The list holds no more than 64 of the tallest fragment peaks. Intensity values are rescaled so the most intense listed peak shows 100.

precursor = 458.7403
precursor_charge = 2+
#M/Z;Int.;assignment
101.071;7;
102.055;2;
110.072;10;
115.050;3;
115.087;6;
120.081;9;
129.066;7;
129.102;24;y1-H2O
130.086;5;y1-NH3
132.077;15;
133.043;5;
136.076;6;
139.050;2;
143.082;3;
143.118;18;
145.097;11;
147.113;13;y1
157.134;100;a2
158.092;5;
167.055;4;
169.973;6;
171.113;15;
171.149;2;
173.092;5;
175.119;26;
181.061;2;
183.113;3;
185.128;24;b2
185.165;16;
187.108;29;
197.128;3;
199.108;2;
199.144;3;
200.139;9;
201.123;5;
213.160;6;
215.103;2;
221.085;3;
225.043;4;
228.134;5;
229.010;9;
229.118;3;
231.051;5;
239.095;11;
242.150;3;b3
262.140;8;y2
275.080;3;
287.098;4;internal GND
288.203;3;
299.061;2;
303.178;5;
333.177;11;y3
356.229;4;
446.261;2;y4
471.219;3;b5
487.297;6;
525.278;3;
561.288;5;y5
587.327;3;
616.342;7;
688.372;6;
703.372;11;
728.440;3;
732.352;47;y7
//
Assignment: ALGNDLADK (99%)
Formula: C38H65N11O15; Calculated mass: 915.4662 Da; Mass error: -0.1 ppm; Bond coverage: 7 of 8; Neutral mass: 915.466 Da; Residues whose order the peaks leave open: A1-L2

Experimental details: The sample was sourced from Mus musculus. Proteins were cut into peptides with trypsin. The data come from Q Exactive HF. The software merged each recognised isotope cluster into one peak at charge 1.